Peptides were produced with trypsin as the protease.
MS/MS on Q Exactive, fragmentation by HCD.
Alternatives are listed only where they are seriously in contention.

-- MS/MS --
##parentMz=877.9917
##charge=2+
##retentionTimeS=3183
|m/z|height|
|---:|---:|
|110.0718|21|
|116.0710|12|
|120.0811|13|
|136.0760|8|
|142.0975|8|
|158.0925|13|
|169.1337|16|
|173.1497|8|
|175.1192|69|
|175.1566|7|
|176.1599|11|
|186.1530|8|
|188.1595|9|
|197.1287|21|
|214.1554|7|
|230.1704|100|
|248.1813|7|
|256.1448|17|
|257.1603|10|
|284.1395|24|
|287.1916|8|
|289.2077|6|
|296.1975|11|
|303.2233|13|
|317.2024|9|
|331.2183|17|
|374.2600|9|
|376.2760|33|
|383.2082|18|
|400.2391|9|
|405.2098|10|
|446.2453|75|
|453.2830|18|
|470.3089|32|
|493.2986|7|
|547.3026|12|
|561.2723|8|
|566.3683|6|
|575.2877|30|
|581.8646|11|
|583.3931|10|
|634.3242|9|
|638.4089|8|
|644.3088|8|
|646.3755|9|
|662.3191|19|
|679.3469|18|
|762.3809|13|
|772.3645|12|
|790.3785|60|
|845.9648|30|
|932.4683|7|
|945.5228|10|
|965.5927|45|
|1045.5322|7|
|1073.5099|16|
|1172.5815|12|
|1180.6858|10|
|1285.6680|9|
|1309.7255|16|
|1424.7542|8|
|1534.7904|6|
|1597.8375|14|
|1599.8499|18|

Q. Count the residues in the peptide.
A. 13 residues in total.

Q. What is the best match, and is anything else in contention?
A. (+229.16)-TDESQPWVLPVVR (99%)

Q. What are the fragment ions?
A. y1-NH3 (158.0925) | internal PV-CO (169.1337) | y1 (175.1192) | internal PV (197.1287) | intact tag (230.1704) | internal PW-CO (256.1448) | y2-NH3 (257.1603) | internal PW (284.1395) | internal PVV (296.1975) | a1 (303.2233) | b1 (331.2183) | internal PWV (383.2082) | b2 (446.2453) | y4-NH3 (453.2830) | y4 (470.3089) | y5-NH3 (566.3683) | b3 (575.2877) | y5 (583.3931) | a4 (634.3242) | b4-H2O (644.3088) | b4 (662.3191) | a5 (762.3809) | b5-H2O (772.3645) | b5 (790.3785) | y8 (965.5927) | b7 (1073.5099) | b8 (1172.5815) | y10 (1180.6858) | b9 (1285.6680) | y11 (1309.7255) | y12 (1424.7542)

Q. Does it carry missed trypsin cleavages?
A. It has none.

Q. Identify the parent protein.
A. Aspartate aminotransferase, cytoplasmic (Got1, P05201), residues 43 to 55.

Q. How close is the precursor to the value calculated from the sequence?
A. Computed m/z 877.9856, giving +7.0 ppm error.